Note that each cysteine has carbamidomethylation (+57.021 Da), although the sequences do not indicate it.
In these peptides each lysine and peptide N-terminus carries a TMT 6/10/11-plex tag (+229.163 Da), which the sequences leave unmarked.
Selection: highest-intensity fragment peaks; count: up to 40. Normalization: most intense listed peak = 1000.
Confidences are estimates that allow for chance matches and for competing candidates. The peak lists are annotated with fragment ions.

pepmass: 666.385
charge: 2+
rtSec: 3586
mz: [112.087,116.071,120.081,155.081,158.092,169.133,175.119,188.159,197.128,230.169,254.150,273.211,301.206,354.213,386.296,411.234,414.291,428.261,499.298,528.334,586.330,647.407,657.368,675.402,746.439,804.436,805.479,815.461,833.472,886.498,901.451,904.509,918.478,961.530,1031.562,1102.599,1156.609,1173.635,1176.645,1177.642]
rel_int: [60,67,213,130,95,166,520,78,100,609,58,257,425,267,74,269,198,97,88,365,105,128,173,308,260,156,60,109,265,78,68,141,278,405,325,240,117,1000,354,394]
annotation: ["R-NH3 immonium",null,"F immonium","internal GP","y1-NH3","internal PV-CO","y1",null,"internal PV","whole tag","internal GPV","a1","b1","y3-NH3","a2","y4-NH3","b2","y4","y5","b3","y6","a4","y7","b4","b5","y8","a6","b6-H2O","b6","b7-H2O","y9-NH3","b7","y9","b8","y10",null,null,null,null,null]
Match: ALNFASAGPVR (secure, 99%)
Backbone bonds with an ion: 9 of 10
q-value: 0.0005
Observed mass: 1330.755 Da
Cleavage: one end was not made by the enzyme

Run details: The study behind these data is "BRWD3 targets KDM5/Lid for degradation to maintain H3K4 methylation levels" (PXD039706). Organism(s): Drosophila melanogaster. Recorded for this sample: material: embryos; time: 18-24 h after egg laying; extract: anti-HA immunoprecipitation; mixed conditions: BRWD3-HA IP and Oregon-R control IP, 3 replicates each. Proteins were subjected to digestion with trypsin. The mass spectrometer used was Orbitrap Fusion, with HCD as the fragmentation method.